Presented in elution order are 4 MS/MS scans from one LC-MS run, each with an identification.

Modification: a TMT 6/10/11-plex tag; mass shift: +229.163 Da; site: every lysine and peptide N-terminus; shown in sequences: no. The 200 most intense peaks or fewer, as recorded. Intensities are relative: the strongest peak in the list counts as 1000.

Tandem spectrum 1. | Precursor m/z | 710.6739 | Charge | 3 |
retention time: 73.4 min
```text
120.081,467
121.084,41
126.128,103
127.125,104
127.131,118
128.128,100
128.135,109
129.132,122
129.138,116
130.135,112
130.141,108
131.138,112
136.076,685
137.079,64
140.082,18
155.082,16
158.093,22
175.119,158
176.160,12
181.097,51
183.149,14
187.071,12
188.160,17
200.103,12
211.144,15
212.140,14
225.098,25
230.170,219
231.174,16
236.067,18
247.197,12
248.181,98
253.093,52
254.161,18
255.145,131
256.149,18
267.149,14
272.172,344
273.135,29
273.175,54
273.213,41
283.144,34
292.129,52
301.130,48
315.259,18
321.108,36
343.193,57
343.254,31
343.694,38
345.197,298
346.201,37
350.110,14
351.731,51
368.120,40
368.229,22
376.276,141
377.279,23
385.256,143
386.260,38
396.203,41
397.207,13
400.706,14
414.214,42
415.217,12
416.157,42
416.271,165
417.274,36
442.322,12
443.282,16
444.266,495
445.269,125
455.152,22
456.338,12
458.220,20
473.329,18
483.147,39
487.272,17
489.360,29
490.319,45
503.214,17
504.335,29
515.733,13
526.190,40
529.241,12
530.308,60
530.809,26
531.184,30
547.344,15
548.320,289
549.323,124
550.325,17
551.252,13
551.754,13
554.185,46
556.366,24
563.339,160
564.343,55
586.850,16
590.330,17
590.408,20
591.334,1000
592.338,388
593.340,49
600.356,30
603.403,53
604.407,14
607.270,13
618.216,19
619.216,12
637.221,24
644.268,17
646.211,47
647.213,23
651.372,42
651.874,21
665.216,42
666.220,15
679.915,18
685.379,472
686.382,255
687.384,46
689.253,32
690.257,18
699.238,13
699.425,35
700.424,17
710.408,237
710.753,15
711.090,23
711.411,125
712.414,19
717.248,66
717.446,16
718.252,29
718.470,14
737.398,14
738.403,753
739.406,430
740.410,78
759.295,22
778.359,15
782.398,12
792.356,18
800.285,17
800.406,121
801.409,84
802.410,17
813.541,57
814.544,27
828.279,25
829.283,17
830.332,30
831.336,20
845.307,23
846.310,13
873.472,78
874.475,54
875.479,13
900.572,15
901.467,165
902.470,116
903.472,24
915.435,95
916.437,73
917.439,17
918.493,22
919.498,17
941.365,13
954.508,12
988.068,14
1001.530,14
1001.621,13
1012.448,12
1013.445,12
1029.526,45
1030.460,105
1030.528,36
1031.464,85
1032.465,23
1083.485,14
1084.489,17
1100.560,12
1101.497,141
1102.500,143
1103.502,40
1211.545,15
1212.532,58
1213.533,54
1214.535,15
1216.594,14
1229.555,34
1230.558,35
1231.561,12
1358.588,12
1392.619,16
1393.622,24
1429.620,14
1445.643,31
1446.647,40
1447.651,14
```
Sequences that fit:
1. DVFFYQADDDHYIPR	very high
Fragment matches:
- y1 +R, 175.119
- y2 +P, 272.172
- y3 +I, 385.256
- y4 +Y, 548.320
- y5 +H, 685.379
- y5++, 343.193
- y6 +D, 800.406
- y6++, 400.706
- y7 +D, 915.435
- y7++, 458.220
- y8 +D, 1030.460
- y8++, 515.733
- y9 +A, 1101.497
- y9++, 551.252
- y10 +Q, 1229.555
- y11 +Y, 1392.619
- b1 +D, 345.197
- b2 +V, 444.266
- b3 +F, 591.334
- b4 +F, 738.403
- b5 +Y, 901.467
- b6 +Q, 1029.526
- b7 +A, 1100.560
- b10 +DDD, 1445.643
- y1-NH3, 158.093
- y2-H2O, 254.161
- y2-NH3, 255.145
- y3-NH3, 368.229
- y4-H2O, 530.308
- y6-H2O, 782.398
- y8-H2O, 1012.448
- y9-H2O, 1083.485
- y10-H2O, 1211.545
- y10-NH3, 1212.532
- a2, 416.271
- a3, 563.339
- a4, 710.408
- a5, 873.472
- a6, 1001.530
- int IP-CO, 183.149
- int AD, 187.071
- int QA, 200.103
- int IP, 211.144
- int DH-CO, 225.098
- int DH, 253.093
- int HY-CO, 273.135
- int YQ, 292.129
- int HY, 301.130
- int DDH, 368.120
- int HYI, 414.214
- int DHY, 416.157
- int DDDH, 483.147
- int DHYI, 529.241
- int DDHY, 531.184
- immonium F, 120.081
- immonium Y, 136.076
- cleaved tag, 230.170
- tag reporter, 126.128
- tag reporter, 127.125
- tag reporter, 127.131
- tag reporter, 128.128
- tag reporter, 128.135
- tag reporter, 129.132
- tag reporter, 129.138
- tag reporter, 130.135
- tag reporter, 130.141
- tag reporter, 131.138
- immonium F isotope, 121.084
- immonium Y isotope, 137.079
- cleaved tag isotope, 231.174
- y2-NH3 isotope, 256.149
- y2 isotope, 273.175
- y5++ isotope, 343.694
- b1 isotope, 346.201
- y3 isotope, 386.260
- int HYI isotope, 415.217
- a2 isotope, 417.274
- b2 isotope, 445.269
- y4 isotope, 549.323
- y4 2nd isotope, 550.325
- y9++ isotope, 551.754
- a3 isotope, 564.343
- b3 isotope, 592.338
- b3 2nd isotope, 593.340
- y5 isotope, 686.382
- y5 2nd isotope, 687.384
- a4 isotope, 711.411
- a4 2nd isotope, 712.414
- b4 isotope, 739.406
- b4 2nd isotope, 740.410
- y6 isotope, 801.409
- y6 2nd isotope, 802.410
- a5 isotope, 874.475
- a5 2nd isotope, 875.479
- b5 isotope, 902.470
- b5 2nd isotope, 903.472
- y7 isotope, 916.437
- y7 2nd isotope, 917.439
- y8-H2O isotope, 1013.445
- b6 isotope, 1030.528
- y8 isotope, 1031.464
- y8 2nd isotope, 1032.465
- y9-H2O isotope, 1084.489
- y9 isotope, 1102.500
- y9 2nd isotope, 1103.502
- y10-NH3 isotope, 1213.533
- y10-NH3 2nd isotope, 1214.535
- y10 isotope, 1230.558
- y10 2nd isotope, 1231.561
- y11 isotope, 1393.622
- b10 isotope, 1446.647
- b10 2nd isotope, 1447.651

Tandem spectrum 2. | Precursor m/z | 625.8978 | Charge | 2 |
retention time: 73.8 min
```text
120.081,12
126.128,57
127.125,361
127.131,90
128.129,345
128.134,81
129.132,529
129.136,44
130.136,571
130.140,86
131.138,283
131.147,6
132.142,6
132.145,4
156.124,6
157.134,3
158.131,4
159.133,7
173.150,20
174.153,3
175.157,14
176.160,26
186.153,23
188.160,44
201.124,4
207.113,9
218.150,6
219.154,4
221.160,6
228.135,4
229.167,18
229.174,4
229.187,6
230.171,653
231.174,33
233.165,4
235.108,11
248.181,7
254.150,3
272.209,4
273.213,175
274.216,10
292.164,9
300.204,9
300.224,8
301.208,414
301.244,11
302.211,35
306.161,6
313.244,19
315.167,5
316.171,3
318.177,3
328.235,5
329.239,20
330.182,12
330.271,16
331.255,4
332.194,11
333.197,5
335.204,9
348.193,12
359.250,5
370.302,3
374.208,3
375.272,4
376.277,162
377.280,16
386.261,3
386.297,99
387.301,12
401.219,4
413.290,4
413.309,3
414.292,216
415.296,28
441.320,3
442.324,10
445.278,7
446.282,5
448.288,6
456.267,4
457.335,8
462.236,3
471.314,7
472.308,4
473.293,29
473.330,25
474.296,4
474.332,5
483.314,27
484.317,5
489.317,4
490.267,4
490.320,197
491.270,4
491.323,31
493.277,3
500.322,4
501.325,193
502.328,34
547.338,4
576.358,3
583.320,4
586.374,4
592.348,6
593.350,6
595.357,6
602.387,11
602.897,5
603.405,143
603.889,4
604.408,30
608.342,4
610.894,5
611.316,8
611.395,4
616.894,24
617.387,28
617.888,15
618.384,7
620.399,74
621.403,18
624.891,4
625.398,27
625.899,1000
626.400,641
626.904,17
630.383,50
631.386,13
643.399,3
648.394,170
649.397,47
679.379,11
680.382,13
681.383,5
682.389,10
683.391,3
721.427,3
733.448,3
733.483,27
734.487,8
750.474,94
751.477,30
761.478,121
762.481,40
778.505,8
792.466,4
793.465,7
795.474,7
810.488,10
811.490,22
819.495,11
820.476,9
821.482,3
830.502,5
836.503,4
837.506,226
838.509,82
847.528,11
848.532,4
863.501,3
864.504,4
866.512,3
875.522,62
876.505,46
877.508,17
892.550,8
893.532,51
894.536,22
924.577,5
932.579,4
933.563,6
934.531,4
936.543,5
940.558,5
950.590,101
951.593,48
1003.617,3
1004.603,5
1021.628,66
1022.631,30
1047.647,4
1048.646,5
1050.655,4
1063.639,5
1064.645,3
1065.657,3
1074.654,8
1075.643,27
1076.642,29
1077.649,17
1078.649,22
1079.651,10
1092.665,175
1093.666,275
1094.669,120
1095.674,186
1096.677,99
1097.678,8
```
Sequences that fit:
1. AISFLNK	very high
Fragment matches:
- y1 +K, 376.277
- y2 +N, 490.320
- y3 +L, 603.405
- y4 +F, 750.474
- y5 +S, 837.506
- y6 +I, 950.590
- b1 +A, 301.208
- b2 +I, 414.292
- b3 +S, 501.325
- b4 +F, 648.394
- b5 +L, 761.478
- b6 +N, 875.522
- y1-NH3, 359.250
- y2-H2O, 472.308
- y2-NH3, 473.293
- y3-NH3, 586.374
- y4-NH3, 733.448
- y5-H2O, 819.495
- y5-NH3, 820.476
- y6-H2O, 932.579
- y6-NH3, 933.563
- b3-H2O, 483.314
- b4-H2O, 630.383
- a1, 273.213
- a2, 386.297
- a3, 473.330
- a4, 620.399
- a5, 733.483
- a6, 847.528
- precursor-H2O++, 616.894
- precursor-NH3++, 617.387
- precursor++, 625.899
- int IS, 201.124
- int SF-CO, 207.113
- int LN, 228.135
- int SF, 235.108
- int ISF-H2O, 330.182
- int ISF, 348.193
- int SFLN, 462.236
- immonium F, 120.081
- cleaved tag, 230.171
- tag reporter, 126.128
- tag reporter, 127.125
- tag reporter, 127.131
- tag reporter, 128.129
- tag reporter, 128.134
- tag reporter, 129.132
- tag reporter, 129.136
- tag reporter, 130.136
- tag reporter, 130.140
- tag reporter, 131.138
- tag reporter, 131.147
- tag reporter isotope, 132.142
- cleaved tag isotope, 231.174
- a1 isotope, 274.216
- b1 isotope, 302.211
- y1 isotope, 377.280
- a2 isotope, 387.301
- b2 isotope, 415.296
- y2-NH3 isotope, 474.296
- a3 isotope, 474.332
- b3-H2O isotope, 484.317
- y2 isotope, 491.323
- b3 isotope, 502.328
- y3 isotope, 604.408
- precursor-NH3++ isotope, 617.888
- precursor-NH3++ 2nd isotope, 618.384
- a4 isotope, 621.403
- precursor++ isotope, 626.400
- precursor++ 2nd isotope, 626.904
- b4-H2O isotope, 631.386
- b4 isotope, 649.397
- a5 isotope, 734.487
- y4 isotope, 751.477
- b5 isotope, 762.481
- y5-NH3 isotope, 821.482
- y5 isotope, 838.509
- a6 isotope, 848.532
- y6 isotope, 951.593

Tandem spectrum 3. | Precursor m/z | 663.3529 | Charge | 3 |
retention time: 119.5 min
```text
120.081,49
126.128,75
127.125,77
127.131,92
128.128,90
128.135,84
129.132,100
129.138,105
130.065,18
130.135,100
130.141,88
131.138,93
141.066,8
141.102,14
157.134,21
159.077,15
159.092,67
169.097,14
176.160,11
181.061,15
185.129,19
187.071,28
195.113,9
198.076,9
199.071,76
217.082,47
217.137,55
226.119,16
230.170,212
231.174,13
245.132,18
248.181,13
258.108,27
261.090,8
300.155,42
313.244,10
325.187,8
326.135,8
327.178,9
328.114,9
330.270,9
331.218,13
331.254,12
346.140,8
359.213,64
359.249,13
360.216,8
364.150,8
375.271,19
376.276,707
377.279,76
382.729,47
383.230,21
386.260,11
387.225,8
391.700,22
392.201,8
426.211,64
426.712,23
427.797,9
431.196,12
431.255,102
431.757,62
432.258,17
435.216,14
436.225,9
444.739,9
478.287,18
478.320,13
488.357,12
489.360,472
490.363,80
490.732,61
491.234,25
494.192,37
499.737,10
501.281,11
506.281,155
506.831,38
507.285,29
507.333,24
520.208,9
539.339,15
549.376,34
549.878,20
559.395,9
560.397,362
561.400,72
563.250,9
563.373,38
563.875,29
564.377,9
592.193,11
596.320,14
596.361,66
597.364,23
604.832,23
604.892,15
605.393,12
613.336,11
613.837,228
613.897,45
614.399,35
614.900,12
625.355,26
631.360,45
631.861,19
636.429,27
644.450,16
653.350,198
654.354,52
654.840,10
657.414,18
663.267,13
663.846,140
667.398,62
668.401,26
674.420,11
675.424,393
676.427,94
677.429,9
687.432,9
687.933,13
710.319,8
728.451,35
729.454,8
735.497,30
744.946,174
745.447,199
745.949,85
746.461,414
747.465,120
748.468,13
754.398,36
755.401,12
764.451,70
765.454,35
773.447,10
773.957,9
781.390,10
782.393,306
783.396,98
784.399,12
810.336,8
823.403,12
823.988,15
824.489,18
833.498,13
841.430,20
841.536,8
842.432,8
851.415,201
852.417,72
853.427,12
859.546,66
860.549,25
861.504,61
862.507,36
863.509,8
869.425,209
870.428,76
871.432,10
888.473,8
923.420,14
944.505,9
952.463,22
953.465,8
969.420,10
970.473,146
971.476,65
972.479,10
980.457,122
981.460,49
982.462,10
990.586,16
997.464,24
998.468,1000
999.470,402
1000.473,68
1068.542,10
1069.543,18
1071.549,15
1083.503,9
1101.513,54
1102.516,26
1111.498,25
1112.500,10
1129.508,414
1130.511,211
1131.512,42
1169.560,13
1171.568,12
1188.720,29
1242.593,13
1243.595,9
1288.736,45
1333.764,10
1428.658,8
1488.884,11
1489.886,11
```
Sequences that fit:
1. EFFESEMIADALK	very high
Fragment matches:
- y1 +K, 376.276
- y2 +L, 489.360
- y3 +A, 560.397
- y4 +D, 675.424
- y5 +A, 746.461
- y6 +I, 859.546
- y7 +M, 990.586
- b1 +E, 359.213
- b2 +F, 506.281
- b3 +F, 653.350
- b4 +E, 782.393
- b5 +S, 869.425
- b6 +E, 998.468
- b7 +M, 1129.508
- b8 +I, 1242.593
- b10 +AD, 1428.658
- y1-NH3, 359.249
- y4-H2O, 657.414
- y5-H2O, 728.451
- y6-H2O, 841.536
- b5-H2O, 851.415
- b6-H2O, 980.457
- b7-H2O, 1111.498
- a1, 331.218
- a2, 478.287
- a3, 625.355
- a4, 754.398
- a5, 841.430
- a6, 970.473
- a7, 1101.513
- int IA-CO, 157.134
- int AD-CO, 159.077
- int IA, 185.129
- int AD, 187.071
- int ES-H2O, 199.071
- int ES, 217.082
- int MI-CO, 217.137
- int MI, 245.132
- int ADA, 258.108
- int EM, 261.090
- int IAD, 300.155
- int FES-H2O, 346.140
- int FES, 364.150
- int MIAD, 431.196
- immonium F, 120.081
- cleaved tag, 230.170
- tag reporter, 126.128
- tag reporter, 127.125
- tag reporter, 127.131
- tag reporter, 128.128
- tag reporter, 128.135
- tag reporter, 129.132
- tag reporter, 129.138
- tag reporter, 130.135
- tag reporter, 130.141
- tag reporter, 131.138
- cleaved tag isotope, 231.174
- b1 isotope, 360.216
- y1 isotope, 377.279
- y2 isotope, 490.363
- b2 isotope, 507.285
- y3 isotope, 561.400
- b3 isotope, 654.354
- y4 isotope, 676.427
- y4 2nd isotope, 677.429
- y5-H2O isotope, 729.454
- y5 isotope, 747.465
- y5 2nd isotope, 748.468
- a4 isotope, 755.401
- b4 isotope, 783.396
- b4 2nd isotope, 784.399
- a5 isotope, 842.432
- b5-H2O isotope, 852.417
- b5-H2O 2nd isotope, 853.427
- y6 isotope, 860.549
- b5 isotope, 870.428
- b5 2nd isotope, 871.432
- a6 isotope, 971.476
- a6 2nd isotope, 972.479
- b6-H2O isotope, 981.460
- b6-H2O 2nd isotope, 982.462
- b6 isotope, 999.470
- b6 2nd isotope, 1000.473
- a7 isotope, 1102.516
- b7-H2O isotope, 1112.500
- b7 isotope, 1130.511
- b7 2nd isotope, 1131.512
- b8 isotope, 1243.595

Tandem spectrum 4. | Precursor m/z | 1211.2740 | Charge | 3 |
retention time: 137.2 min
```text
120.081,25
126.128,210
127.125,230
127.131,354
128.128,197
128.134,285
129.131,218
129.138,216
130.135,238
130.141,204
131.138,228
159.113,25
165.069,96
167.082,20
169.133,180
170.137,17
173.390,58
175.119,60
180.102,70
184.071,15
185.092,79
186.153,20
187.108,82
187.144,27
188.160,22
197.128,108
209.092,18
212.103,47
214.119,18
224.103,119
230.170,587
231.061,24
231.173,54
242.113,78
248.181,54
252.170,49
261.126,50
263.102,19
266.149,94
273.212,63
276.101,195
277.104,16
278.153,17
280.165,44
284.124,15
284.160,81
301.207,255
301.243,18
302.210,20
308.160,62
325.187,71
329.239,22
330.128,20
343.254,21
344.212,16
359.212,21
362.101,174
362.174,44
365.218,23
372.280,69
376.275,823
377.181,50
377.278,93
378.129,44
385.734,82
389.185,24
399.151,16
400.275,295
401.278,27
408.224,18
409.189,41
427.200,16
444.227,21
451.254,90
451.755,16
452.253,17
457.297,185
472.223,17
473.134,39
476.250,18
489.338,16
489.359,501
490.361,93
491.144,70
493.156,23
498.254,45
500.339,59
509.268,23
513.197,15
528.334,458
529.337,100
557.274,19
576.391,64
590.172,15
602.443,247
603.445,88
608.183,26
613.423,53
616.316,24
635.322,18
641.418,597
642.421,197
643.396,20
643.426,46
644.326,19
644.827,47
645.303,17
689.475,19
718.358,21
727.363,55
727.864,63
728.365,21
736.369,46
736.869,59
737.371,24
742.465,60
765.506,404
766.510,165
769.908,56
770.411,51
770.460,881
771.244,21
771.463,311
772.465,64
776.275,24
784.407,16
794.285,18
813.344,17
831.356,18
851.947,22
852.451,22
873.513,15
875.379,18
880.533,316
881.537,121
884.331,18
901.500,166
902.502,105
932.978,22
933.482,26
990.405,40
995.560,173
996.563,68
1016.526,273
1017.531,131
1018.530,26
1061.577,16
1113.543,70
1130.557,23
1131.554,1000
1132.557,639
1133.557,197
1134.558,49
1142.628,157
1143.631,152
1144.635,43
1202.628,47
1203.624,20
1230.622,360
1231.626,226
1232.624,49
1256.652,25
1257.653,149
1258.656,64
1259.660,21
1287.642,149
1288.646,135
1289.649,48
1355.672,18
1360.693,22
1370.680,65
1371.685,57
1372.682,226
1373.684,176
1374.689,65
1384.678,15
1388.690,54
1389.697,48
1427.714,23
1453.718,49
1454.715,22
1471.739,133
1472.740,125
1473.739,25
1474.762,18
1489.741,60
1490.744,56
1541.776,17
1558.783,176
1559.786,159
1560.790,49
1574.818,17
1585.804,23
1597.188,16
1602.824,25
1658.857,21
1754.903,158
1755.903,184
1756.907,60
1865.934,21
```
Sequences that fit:
1. AVGALEMDDVGTTIM(ox)QPVSVDDFDDYLLK	very high
Fragment matches:
- y1 +K, 376.275
- y2 +L, 489.359
- y3 +L, 602.443
- y4 +Y, 765.506
- y5 +D, 880.533
- y6 +D, 995.560
- y7 +F, 1142.628
- y8 +D, 1257.653
- y9 +D, 1372.682
- y10 +V, 1471.739
- y11 +S, 1558.783
- y13 +PV, 1754.903
- b1 +A, 301.207
- b2 +V, 400.275
- b3 +G, 457.297
- b4 +A, 528.334
- b5 +L, 641.418
- b6 +E, 770.460
- b7 +M, 901.500
- b8 +D, 1016.526
- b9 +D, 1131.554
- b10 +V, 1230.622
- b11 +G, 1287.642
- b12 +T, 1388.690
- b13 +T, 1489.741
- b14 +I, 1602.824
- y10-NH3++, 727.864
- y14-NH3, 1865.934
- y14-H2O++, 932.978
- b9-H2O, 1113.543
- b12-H2O, 1370.680
- a1, 273.212
- a2, 372.280
- a4, 500.339
- a5, 613.423
- a6, 742.465
- a10, 1202.628
- a12, 1360.693
- a14, 1574.818
- int VS-CO, 159.113
- int PV-CO, 169.133
- int VS, 187.108
- int PV, 197.128
- int DD, 231.061
- int IM(ox), 261.126
- int DF, 263.102
- int PVS-H2O, 266.149
- int M(ox)Q, 276.101
- int PVS, 284.160
- int QPV, 325.187
- int DDV, 330.128
- int MDD, 362.101
- int TIM(ox), 362.174
- int DDF, 378.129
- int IM(ox)Q, 389.185
- int M(ox)QPV, 472.223
- int EMDD, 491.144
- int DDFD, 493.156
- int PVSVD, 498.254
- immonium F, 120.081
- cleaved tag, 230.170
- tag reporter, 126.128
- tag reporter, 127.125
- tag reporter, 127.131
- tag reporter, 128.128
- tag reporter, 128.134
- tag reporter, 129.131
- tag reporter, 129.138
- tag reporter, 130.135
- tag reporter, 130.141
- tag reporter, 131.138
- int PV-CO isotope, 170.137
- cleaved tag isotope, 231.173
- int M(ox)Q isotope, 277.104
- b1 isotope, 302.210
- y1 isotope, 377.278
- b2 isotope, 401.278
- y2 isotope, 490.361
- b4 isotope, 529.337
- y3 isotope, 603.445
- b5 isotope, 642.421
- b5 2nd isotope, 643.426
- y10-NH3++ isotope, 728.365
- y4 isotope, 766.510
- b6 isotope, 771.463
- b6 2nd isotope, 772.465
- y5 isotope, 881.537
- b7 isotope, 902.502
- y14-H2O++ isotope, 933.482
- y6 isotope, 996.563
- b8 isotope, 1017.531
- b8 2nd isotope, 1018.530
- b9 isotope, 1132.557
- b9 2nd isotope, 1133.557
- b9 3rd isotope, 1134.558
- y7 isotope, 1143.631
- y7 2nd isotope, 1144.635
- a10 isotope, 1203.624
- b10 isotope, 1231.626
- b10 2nd isotope, 1232.624
- y8 isotope, 1258.656
- y8 2nd isotope, 1259.660
- b11 isotope, 1288.646
- b11 2nd isotope, 1289.649
- b12-H2O isotope, 1371.685
- y9 isotope, 1373.684
- y9 2nd isotope, 1374.689
- b12 isotope, 1389.697
- y10 isotope, 1472.740
- y10 2nd isotope, 1473.739
- b13 isotope, 1490.744
- y11 isotope, 1559.786
- y11 2nd isotope, 1560.790
- y13 isotope, 1755.903
- y13 2nd isotope, 1756.907

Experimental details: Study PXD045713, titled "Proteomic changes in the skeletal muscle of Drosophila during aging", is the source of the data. The sample material stems from Drosophila melanogaster. The sample: run type: fraction series; strain: w1118; material: thorax (skeletal muscle), male; mixed conditions: age 1 week and 8 weeks; fraction: 15. The proteins underwent trypsin digestion. The instrument in this experiment was Orbitrap Fusion; ions were fragmented by HCD.